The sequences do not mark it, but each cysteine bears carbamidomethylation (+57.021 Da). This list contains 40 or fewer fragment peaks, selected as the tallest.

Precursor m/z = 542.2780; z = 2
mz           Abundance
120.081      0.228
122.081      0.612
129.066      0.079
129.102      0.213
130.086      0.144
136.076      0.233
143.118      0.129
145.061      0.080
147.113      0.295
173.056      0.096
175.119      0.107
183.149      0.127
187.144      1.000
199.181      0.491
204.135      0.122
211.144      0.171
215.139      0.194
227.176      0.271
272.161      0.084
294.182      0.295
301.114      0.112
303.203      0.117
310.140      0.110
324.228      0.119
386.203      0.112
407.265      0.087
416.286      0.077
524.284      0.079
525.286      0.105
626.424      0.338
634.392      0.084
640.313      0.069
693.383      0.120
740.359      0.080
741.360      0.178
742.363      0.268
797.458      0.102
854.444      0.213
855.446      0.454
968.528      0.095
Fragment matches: y1 147.11 | y2 294.18 | y3 407.27 | y5 634.39 | y6 797.46 | y8 968.53 | b2 173.06 | y1-H2O 129.10 | y1-NH3 130.09 | a2 145.06 | imm(F) 120.08 | imm(Y) 136.08
Putative peptide: DGNYNLIFK, 99%
Modifications: none
Calculated mass: 1082.5397 Da
Error: +1.6 ppm
Bonds covered: 7 of 8
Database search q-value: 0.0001
Protein match: Uncharacterized protein (GQ588_02125, A0A857DFE8)
Protein positions: 76-84
Stretches of unproven order: N5-L6

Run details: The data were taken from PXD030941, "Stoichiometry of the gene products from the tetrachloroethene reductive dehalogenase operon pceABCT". The sample derives from Dehalobacter restrictus. enzyme=trypsin. Instrument and fragmentation method: Orbitrap Exploris 480, HCD.